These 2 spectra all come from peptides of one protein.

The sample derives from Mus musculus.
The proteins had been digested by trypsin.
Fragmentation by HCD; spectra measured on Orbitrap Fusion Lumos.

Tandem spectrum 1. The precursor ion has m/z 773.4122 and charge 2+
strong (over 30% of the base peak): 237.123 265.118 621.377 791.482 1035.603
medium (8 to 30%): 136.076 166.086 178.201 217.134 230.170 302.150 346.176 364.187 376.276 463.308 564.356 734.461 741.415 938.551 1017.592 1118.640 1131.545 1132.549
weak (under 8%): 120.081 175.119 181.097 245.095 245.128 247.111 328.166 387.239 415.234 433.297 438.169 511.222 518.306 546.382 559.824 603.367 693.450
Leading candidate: TYVM[+15.9949]PFGLGTSK[+229.1629], confident, 99%
Fragment annotation:
120.081  imm. F
136.076  imm. Y
217.134  int PF-CO
230.170  cleaved tag
237.123  a2
245.095  int M[+15.9949]P
245.128  int PF
247.111  b2-H2O
265.118  b2
302.150  int PFG
346.176  b3-H2O
364.187  b3
376.276  y1
387.239  y6-H2O^2+
415.234  int PFGL
463.308  y2
511.222  b4
518.306  y8^2+
564.356  y3
603.367  y4-H2O
621.377  y4
734.461  y5
741.415  p-CH4SO^2+
791.482  y6
938.551  y7
1017.592  y8-H2O
1035.603  y8
1118.640  y9-CH4SO

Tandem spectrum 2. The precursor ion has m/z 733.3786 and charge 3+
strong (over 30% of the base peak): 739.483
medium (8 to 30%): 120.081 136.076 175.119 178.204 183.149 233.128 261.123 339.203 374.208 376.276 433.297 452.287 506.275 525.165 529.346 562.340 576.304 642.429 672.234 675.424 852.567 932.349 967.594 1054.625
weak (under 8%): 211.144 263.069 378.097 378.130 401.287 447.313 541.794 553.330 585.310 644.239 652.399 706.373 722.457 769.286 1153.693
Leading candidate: FDDM[+15.9949]FPYLVSDIPIQLLR, confident, 99%
Fragment annotation:
120.081  imm. F
136.076  imm. Y
175.119  y1
183.149  int IP-CO
211.144  int IP
233.128  int PY-CO
261.123  int PY
263.069  int DM[+15.9949]
339.203  int PIQ
374.208  int PYL
378.097  int DDM[+15.9949]
378.130  b3
401.287  y3
452.287  int IPIQ
525.165  b4
529.346  y4
642.429  y5
644.239  a5
672.234  b5
722.457  y6-NH3
739.483  y6
769.286  b6
852.567  y7
932.349  b7
967.594  y8
1054.625  y9
1153.693  y10

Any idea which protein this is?
Cytochrome P450 7B1 (Cyp7b1, Q60991).

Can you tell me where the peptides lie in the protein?
FDDMFPYLVSDIPIQLLR (217-234), TYVMPFGLGTSK (435-446).

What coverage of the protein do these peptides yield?
6%, that is 30 of 507 residues.